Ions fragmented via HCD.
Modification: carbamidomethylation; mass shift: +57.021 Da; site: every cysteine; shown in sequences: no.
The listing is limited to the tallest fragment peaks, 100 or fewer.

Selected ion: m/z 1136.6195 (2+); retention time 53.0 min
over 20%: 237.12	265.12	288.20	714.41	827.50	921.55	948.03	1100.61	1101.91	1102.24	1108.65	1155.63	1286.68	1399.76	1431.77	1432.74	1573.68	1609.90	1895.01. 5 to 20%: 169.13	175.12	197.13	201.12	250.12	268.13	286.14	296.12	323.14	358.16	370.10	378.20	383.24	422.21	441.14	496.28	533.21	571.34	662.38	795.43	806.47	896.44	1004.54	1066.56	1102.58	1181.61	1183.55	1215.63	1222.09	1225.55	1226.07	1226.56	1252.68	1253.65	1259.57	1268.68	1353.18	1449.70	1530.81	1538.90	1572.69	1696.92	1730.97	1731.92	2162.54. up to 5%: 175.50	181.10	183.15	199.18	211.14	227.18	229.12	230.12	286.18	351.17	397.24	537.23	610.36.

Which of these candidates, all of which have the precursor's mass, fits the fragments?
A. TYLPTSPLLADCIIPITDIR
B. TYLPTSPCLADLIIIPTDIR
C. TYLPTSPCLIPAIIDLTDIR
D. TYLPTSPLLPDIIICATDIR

The answer is A.

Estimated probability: 99%
Labelled peaks: 175.12 [y1], 183.15 [int(LP-CO)], 201.12 [int(DI-CO)], 211.14 [int(LP)], 227.18 [int(LL)], 229.12 [int(DI)], 237.12 [a2], 265.12 [b2], 268.13 [int(PTS-H2O)], 286.14 [int(PTS)], 288.20 [y2], 378.20 [b3], 496.28 [int(PTSPL)], 714.41 [y6], 827.50 [y7], 948.03 [y17++], 1004.54 [y18++], 1100.61 [y9], 1215.63 [y10], 1268.68 [y11-H2O], 1286.68 [y11], 1399.76 [y12], 1609.90 [y14], 1696.92 [y15], 1895.01 [y17]